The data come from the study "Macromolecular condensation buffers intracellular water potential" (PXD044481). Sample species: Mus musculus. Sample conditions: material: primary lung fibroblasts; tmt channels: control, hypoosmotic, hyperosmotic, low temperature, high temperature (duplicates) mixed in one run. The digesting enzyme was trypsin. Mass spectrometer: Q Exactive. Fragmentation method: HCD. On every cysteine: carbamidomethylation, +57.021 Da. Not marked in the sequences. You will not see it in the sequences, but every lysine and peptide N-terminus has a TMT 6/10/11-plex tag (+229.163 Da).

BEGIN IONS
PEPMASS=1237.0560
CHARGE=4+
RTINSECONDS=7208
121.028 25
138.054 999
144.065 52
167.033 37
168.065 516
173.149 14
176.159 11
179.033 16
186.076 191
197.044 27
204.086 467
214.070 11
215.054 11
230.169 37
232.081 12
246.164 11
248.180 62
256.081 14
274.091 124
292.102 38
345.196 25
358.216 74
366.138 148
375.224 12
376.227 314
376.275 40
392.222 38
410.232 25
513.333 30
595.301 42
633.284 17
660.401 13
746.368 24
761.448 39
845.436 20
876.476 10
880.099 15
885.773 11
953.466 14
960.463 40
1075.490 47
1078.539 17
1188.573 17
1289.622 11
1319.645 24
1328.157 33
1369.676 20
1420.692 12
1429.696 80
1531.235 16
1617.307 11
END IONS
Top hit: DQCIVDDITYNVNDTFHK carrying about 2288 Da of N-glycan of unsettled composition, taking the precursor as the M+2 isotope peak
Confidence: 90%
Runners-up: -
Precursor neutral mass: 4944.195 Da
Fragment annotation: HexNAc fragment oxonium at 138.054 | HexNAc fragment oxonium at 144.065 | HexNAc-2H2O oxonium at 168.065 | HexNAc-H2O oxonium at 186.076 | HexNAc oxonium at 204.086 | whole tag at 230.169 | NeuAc-H2O oxonium at 274.091 | NeuAc oxonium at 292.102 | b1 at 345.196 | HexHexNAc oxonium at 366.138 | y1 at 376.275 | y2 at 513.333 | b3 at 633.284 | y3 at 660.401 | b4 at 746.368 | y4 at 761.448 | b5 at 845.436 | y5 at 876.476 | Y0+++ at 885.773 | Y1+++ at 953.466 | b6 at 960.463 | b7 at 1075.490 | b8 at 1188.573 | b9 at 1289.622 | Y0++ at 1328.157 | Y1++ at 1429.696 | Y2++ at 1531.235